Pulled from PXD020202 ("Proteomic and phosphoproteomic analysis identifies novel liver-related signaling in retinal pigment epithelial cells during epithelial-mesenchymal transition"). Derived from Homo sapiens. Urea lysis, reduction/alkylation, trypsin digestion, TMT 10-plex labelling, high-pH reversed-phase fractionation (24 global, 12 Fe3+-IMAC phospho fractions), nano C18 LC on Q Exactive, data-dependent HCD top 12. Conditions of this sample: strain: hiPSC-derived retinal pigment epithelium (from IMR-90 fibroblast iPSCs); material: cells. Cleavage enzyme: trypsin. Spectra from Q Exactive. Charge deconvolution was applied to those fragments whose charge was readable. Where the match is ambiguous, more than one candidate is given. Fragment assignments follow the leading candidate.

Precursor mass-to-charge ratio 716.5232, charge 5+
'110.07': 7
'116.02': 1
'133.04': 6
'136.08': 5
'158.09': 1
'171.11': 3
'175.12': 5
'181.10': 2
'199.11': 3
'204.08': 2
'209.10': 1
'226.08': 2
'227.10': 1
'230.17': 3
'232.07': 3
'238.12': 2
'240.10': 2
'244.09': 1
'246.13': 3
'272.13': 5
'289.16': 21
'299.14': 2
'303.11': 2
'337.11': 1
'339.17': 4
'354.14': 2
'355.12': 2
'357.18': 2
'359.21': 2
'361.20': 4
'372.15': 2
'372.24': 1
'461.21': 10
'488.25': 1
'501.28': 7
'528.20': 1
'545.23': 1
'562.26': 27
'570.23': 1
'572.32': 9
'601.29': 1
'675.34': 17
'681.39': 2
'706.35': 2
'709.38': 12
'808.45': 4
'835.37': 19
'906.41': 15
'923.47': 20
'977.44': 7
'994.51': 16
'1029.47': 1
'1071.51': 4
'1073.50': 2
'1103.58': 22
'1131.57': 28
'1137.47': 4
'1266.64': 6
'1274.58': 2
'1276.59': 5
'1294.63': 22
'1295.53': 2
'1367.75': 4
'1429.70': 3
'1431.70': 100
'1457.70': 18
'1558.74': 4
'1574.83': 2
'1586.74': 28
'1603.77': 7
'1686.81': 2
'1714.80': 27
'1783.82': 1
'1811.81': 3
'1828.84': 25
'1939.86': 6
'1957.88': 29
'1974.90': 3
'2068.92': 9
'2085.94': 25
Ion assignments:
H immonium 110.07
C(cam) immonium 133.04
Y immonium 136.08
y1-NH3 158.09
internal-PT-CO 171.11
y1 175.12
internal-PT-H2O 181.10
internal-PT 199.11
internal-C(+57.02)A-CO 204.08
internal-AH 209.10
internal-NE-H2O 226.08
intact tag 230.17
internal-C(+57.02)A 232.07
internal-NE 244.09
y2-NH3 272.13
y2 289.16
internal-C(+57.02)AA 303.11
internal-EQN-H2O 354.14
internal-PTGT 357.18
internal-EQN 372.15
b2 372.24
y4 461.21
b3 501.28
y5-NH3 545.23
y5 562.26
b4 572.32
y6 675.34
a5 681.39
b5 709.38
b6 808.45
y7 835.37
y8 906.41
b7 923.47
y9 977.44
b8 994.51
a9 1103.58
b9 1131.57
y10 1137.47
a10 1266.64
b10 1294.63
y12 1295.53
a11 1429.70
b11 1457.70
a12 1558.74
b12 1586.74
a13 1686.81
b13 1714.80
b14-NH3 1811.81
b14 1828.84
b15-H2O 1939.86
b15 1957.88
b16-NH3 2068.92
b16 2085.94
Possible peptides: {"(+229.16)-AAEAHVDAHYYEQNEQPTGTC(+57.02)AAC(+57.02)ITGDNR": "almost certain, 99%"}
PTMs: a TMT 6/10/11-plex tag on the N-terminus, carbamidomethylation on C21 and carbamidomethylation on C24 | Calculated monoisotopic mass: 3577.5789 Da | Mass error: +0.2 ppm | Intensity explained: 76% | Cleavages seen: 25 of 29 | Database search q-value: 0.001 | Taxon: Homo sapiens | Measured neutral mass: 3577.580 Da